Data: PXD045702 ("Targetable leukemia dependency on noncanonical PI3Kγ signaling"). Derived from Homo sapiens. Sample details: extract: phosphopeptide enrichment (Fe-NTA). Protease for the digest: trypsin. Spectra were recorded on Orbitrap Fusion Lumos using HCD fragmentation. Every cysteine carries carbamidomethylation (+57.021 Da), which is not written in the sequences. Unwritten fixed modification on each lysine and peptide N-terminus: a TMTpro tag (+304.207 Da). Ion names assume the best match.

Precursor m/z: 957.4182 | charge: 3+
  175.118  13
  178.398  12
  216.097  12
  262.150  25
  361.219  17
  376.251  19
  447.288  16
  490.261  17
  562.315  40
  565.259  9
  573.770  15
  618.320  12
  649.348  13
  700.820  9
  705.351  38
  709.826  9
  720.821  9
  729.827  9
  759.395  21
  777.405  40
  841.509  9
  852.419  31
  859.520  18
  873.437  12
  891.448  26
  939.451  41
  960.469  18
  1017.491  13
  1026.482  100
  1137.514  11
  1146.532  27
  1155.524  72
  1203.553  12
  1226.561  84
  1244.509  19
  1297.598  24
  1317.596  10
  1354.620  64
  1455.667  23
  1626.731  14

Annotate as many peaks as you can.
| m/z | ion |
|---|---|
| 1026.482 | y9 |
| 1226.561 | y11 |
| 1155.524 | y10 |
| 1354.620 | y13 |
| 939.451 | y8 |
| 562.315 | b3 |
| 777.405 | b5 |
| 705.351 | y6 |
| 852.419 | y7 |
| 1146.532 | b9-H3PO4 |
| 891.448 | b6 |
| 262.150 | y2 |
| 1297.598 | y12 |
| 1455.667 | y14 |
| 759.395 | b5-H2O |
| 1244.509 | b9 |
| 376.251 | b1 |
| 960.469 | b7-H3PO4 |
| 361.219 | y3 |
| 490.261 | y4 |
| 447.288 | b2 |
| 1626.731 | y16 |
| 175.118 | y1 |
| 649.348 | b4 |
| 1017.491 | b8-H3PO4 |
| 618.320 | y5 |
| 216.097 | internal-SQ |
| 873.437 | b6-H2O |
| 1203.553 | b10-H3PO4 |
| 1137.514 | y10-H2O |
| 1317.596 | b11-H3PO4 |

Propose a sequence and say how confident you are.
AADSQNS(+79.97)GEGNTGAAESSFSQEVSR (high, 99%)

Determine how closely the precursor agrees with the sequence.
Calculated m/z 957.4181 implies an error of +0.1 ppm.